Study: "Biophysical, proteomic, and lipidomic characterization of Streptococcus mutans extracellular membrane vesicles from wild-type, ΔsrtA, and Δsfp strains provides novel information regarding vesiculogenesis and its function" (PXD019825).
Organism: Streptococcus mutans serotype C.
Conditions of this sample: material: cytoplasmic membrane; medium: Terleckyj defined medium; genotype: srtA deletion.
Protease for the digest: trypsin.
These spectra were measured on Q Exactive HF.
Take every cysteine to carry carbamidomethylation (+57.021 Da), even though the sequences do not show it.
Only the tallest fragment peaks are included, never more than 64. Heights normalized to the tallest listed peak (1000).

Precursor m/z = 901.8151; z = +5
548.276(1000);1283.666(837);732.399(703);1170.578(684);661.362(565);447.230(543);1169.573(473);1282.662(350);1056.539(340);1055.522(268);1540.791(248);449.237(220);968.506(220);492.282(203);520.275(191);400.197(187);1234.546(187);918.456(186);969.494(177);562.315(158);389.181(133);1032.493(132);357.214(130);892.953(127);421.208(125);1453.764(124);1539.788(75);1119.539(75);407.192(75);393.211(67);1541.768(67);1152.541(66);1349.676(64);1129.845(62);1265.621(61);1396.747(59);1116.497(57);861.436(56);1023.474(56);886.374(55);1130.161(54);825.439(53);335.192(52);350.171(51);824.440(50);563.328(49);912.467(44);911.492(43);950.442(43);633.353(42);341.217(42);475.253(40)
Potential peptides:
* VHYYHADSGELQVNRFEADKDGNWYYLDSNGEALTGSQR (probable, 90%)
Formula: C197H282N56O67
Precursor mass error: +0.2 ppm
Explained intensity: 39%
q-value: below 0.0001
Peak identities:
m/z 341.22: int. LQV
m/z 400.20: b3
m/z 447.23: y4
m/z 548.28: y5
m/z 661.36: y6
m/z 732.40: y7
m/z 861.44: y8
m/z 886.37: b7
m/z 918.46: y9
m/z 950.44: b16-NH3++
m/z 1023.47: b17++
m/z 1032.49: y10
m/z 1116.50: b19++
m/z 1119.54: y11
m/z 1234.55: y12
Probably co-isolated: VYSGILNSGSYVLNTSK, 2+, precursor 901.47. Ions: y3 335.19, b3 350.17, b4 407.19, y4 449.24, b5 520.28, y5 562.32, b6 633.35, y9 968.51, y11 1169.57, y12 1282.66, y15 1539.79